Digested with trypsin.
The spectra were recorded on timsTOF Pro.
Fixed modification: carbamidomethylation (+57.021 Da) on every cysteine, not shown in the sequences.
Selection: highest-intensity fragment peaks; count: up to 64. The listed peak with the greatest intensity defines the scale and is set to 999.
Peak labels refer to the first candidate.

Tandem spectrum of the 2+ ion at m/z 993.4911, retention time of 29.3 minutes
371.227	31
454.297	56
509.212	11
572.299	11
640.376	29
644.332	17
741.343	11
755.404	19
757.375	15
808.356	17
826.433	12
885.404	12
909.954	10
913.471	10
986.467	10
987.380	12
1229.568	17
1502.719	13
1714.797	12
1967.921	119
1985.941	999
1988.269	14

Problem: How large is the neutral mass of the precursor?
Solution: Using (m/z − 1.00728) × 2, the mass is 1984.968 Da.

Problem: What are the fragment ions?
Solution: prec+ 1985.941, y4+ 454.297, b4+ 371.227, y5+ 640.376, y6+ 755.404, y15++ 808.356, y11+ 1229.568, b8+ 757.375, y7+ 826.433, y16+ 1714.797, b6+ 572.299, y8+ 913.471

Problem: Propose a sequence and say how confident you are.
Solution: LSAVNSANDNSSADWPIPK
Reliability: 90%

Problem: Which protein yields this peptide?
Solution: Xylulose kinase (PDIGIT_LOCUS10072, A0A9W4XTF0), residues 423 to 441.

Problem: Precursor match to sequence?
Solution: Error in ppm: +9.4 (calculated m/z 993.4818).